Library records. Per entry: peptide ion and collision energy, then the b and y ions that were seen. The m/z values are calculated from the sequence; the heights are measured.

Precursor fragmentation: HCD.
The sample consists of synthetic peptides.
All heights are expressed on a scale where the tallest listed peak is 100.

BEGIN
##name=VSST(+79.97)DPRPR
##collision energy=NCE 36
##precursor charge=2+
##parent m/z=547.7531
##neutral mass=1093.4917
m/z	Intensität	Zuordnung
175.119	1	y1
187.108	2	b2
263.166	100	y4²⁺
272.172	5	y2
498.219	1	y8²⁺
525.326	18	y4
END

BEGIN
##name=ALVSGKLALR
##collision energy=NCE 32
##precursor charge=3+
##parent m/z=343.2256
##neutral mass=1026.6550
m/z	Intensität	Zuordnung
175.119	29	y1
185.128	22	b2
288.203	9	y2
300.713	12	y5²⁺
329.224	16	y6²⁺
359.240	54	y3
372.740	49	y7²⁺
422.274	11	y8²⁺
472.324	100	y4
600.419	14	y5
657.441	39	y6
744.473	73	y7
END

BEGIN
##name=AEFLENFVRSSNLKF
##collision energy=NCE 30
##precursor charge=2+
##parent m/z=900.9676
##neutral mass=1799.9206
m/z	Intensität	Zuordnung
201.087	76	b2
294.181	75	y2
348.155	100	b3
407.265	9	y3
461.239	22	b4
590.282	11	b5
670.852	6	y11²⁺
695.372	10	y6
697.839	7	b12²⁺
704.325	5	b6
727.394	16	y12²⁺
754.381	10	b13²⁺
800.928	25	y13²⁺
818.428	4	b14²⁺
851.473	17	y7
950.542	16	y8
1097.610	15	y9
1106.563	15	b9
1211.653	33	y10
1280.627	12	b11
1340.696	38	y11
1394.670	28	b12
1453.780	12	y12
1507.754	45	b13
END

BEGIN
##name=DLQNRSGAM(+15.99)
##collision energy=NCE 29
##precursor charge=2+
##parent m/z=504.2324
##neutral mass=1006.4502
m/z	Intensität	Zuordnung
166.053	67	y1
229.118	25	b2
237.090	12	y2
357.177	13	b3
390.177	21	y7²⁺
627.321	17	b5
651.288	94	y6
779.346	100	y7
842.411	44	b8
END

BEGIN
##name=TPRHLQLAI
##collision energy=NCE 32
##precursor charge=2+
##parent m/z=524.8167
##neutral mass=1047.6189
m/z	Intensität	Zuordnung
132.102	5	y1
203.139	9	y2
246.638	1	b4²⁺
303.180	4	b5²⁺
316.223	2	y3
355.209	2	b3
367.209	100	b6²⁺
423.751	44	b7²⁺
459.269	19	b8²⁺
492.268	10	b4
605.352	19	b5
733.410	28	b6
846.494	8	b7
917.532	5	b8
END

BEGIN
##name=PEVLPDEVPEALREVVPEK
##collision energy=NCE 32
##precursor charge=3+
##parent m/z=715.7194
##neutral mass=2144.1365
m/z	Intensität	Zuordnung
147.113	9	y1
227.103	85	b2
276.155	3	y2
326.171	100	b3
373.208	70	y3
439.255	23	b4
472.277	5	y4
520.809	2	y9²⁺
571.345	1	y5
633.856	12	y11²⁺
651.335	1	b6
683.390	5	y12²⁺
747.912	8	y13²⁺
780.377	2	b7
787.907	1	b14²⁺
805.425	5	y14²⁺
837.441	2	b15²⁺
853.952	85	y15²⁺
856.489	2	y7
879.446	2	b8
886.975	1	b16²⁺
910.494	17	y16²⁺
960.028	9	y17²⁺
969.573	1	y8
1024.549	4	y18²⁺
1040.610	1	y9
1266.705	30	y11
1365.774	1	y12
END